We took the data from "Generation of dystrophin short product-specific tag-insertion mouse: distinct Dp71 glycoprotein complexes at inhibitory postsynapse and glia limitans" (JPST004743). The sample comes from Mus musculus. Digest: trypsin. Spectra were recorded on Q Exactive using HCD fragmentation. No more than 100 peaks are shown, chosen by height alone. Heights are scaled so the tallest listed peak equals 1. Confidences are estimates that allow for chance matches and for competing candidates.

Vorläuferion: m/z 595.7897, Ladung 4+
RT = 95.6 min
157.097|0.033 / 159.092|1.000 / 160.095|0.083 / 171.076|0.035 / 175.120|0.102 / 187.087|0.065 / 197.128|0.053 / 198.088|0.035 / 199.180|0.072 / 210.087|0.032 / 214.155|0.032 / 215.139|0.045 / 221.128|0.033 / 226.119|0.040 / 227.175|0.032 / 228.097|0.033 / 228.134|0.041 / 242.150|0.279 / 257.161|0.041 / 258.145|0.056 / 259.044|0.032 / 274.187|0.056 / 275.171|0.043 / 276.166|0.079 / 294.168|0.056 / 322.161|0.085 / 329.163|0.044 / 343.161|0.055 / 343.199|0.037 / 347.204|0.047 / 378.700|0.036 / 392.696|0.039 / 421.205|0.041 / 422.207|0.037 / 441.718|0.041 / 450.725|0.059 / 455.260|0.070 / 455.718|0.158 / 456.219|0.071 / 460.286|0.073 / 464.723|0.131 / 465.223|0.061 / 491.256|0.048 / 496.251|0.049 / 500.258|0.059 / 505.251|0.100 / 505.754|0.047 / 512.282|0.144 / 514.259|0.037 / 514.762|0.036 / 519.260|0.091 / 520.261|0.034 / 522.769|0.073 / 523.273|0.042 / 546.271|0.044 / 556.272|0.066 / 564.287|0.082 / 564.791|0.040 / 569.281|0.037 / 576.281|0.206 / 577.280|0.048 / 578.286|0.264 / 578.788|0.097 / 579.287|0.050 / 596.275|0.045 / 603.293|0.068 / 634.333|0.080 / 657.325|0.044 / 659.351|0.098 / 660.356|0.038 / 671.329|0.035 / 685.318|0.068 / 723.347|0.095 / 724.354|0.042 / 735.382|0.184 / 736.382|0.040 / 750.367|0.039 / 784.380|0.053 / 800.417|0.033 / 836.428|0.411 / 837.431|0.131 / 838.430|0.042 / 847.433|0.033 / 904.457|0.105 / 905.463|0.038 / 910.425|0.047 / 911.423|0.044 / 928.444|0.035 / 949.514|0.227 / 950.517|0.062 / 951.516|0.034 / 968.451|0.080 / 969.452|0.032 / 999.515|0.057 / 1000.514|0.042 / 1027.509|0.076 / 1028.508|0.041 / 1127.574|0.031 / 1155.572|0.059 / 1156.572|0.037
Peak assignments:
275.171  y2 +QK
519.260  y4 +PM(ox)
576.281  y5 +G
723.347  y6 +F
968.451  y9 +GST
322.161  b2 +(fo)-HR
556.272  b4 +PH
685.318  b5 +E
343.161  b5 2+
784.380  b6 +V
392.696  b6 2+
421.205  b7 2+ +G
928.444  b8 +S
464.723  b8 2+
1027.509  b9 +V
514.259  b9 2+
1155.572  b10 +Q
578.286  b10 2+
671.329  b11 2+ +W
257.161  y2-H2O
258.145  y2-NH3
455.260  y4-CH4SO
512.282  y5-CH4SO
659.351  y6-CH4SO
847.433  y8-CH4SO
904.457  y9-CH4SO
910.425  b8-H2O
455.718  b8-H2O 2+
505.251  b9-H2O 2+
569.281  b10-H2O 2+
294.168  a2
657.325  a5
999.515  a9
1127.574  a10
157.097  internal VG
228.134  internal VQ
343.199  internal VGSV
520.261  internal RPHE
159.092  imm. W
160.095  imm. W isotope
456.219  b8-H2O 2+ isotope
465.223  b8 2+ isotope
505.754  b9-H2O 2+ isotope
514.762  b9 2+ isotope
577.280  y5 isotope
578.788  b10 2+ isotope
579.287  b10 2+ 2nd isotope
660.356  y6-CH4SO isotope
724.354  y6 isotope
905.463  y9-CH4SO isotope
911.423  b8-H2O isotope
969.452  y9 isotope
1000.514  a9 isotope
1028.508  b9 isotope
1156.572  b10 isotope
Leading candidate: (fo)-HRPHEVGSVQWAGSTFGPM(ox)QK (medium)
Observed mass: 2379.130 Da